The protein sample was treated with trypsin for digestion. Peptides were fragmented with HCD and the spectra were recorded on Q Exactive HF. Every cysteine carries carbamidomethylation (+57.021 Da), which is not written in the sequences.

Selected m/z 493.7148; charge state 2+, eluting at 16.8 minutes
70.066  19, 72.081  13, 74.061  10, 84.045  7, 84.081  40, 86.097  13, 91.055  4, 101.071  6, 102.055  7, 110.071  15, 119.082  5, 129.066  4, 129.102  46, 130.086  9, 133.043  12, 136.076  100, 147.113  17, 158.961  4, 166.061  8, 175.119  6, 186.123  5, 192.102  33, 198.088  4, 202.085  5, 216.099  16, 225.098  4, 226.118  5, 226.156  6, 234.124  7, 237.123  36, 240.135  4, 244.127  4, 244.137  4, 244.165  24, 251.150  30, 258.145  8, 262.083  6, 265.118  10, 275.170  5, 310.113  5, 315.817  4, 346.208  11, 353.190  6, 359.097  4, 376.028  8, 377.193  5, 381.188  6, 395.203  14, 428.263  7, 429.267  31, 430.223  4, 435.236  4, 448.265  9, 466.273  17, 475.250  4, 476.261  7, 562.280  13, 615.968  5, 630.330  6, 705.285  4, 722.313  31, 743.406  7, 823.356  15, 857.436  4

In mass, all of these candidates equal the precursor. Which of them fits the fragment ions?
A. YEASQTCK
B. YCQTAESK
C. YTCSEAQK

Option: C; peptide: YTCSEAQK. Matched ions (b and y): 2 for A, 2 for B and 8 for C.

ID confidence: 0.99
Fragment annotation: y1 at 147.113, y2 at 275.170, y3 at 346.208, y4 at 475.250, y5 at 562.280, y6 at 722.313, y7 at 823.356, b2 at 265.118, y1-H2O at 129.102, y1-NH3 at 130.086, y2-NH3 at 258.145, y6-NH3 at 705.285, a2 at 237.123, Imm-T at 74.061, Imm-E-H2O at 84.045, Imm-K-NH3 at 84.081, Imm-Q at 101.071, Imm-E at 102.055, Imm-C(cam) at 133.043, Imm-Y at 136.076